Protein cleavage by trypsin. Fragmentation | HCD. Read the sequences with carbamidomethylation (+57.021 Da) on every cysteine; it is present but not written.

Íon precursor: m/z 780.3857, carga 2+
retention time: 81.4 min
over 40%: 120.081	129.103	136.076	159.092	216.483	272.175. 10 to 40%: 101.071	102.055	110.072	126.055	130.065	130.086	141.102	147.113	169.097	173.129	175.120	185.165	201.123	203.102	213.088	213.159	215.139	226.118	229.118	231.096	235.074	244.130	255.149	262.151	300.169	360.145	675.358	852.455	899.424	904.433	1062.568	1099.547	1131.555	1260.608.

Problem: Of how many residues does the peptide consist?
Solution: Peptide length = 12 residues.

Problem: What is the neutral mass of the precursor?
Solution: Take the m/z, subtract 1.00728, multiply what remains by 2, and you get 1558.757 Da.

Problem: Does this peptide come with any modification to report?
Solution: No modification to report.

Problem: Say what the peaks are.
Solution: y(1) +R 175.120, y(2) +S 262.151, y(5) +WNL 675.358, y(7) +ND 904.433, y(9) +NL 1131.555, y(10) +E 1260.608, b(2) +WL 300.169, a(2) 272.175, imm E 102.055, imm W 159.092

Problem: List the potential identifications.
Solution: WLENLNDWNLSR (confidence 0.99)

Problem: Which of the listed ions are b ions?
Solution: b2.

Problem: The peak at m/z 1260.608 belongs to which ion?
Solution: Peak at m/z 1260.608, assigned y(10): the last 10 residues (ENLNDWNLSR), charge 1+.

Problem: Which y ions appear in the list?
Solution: y1, y2, y5, y7, y9 and y10.

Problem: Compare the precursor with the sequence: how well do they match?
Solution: Theoretical m/z 780.3837; mass error +2.6 ppm.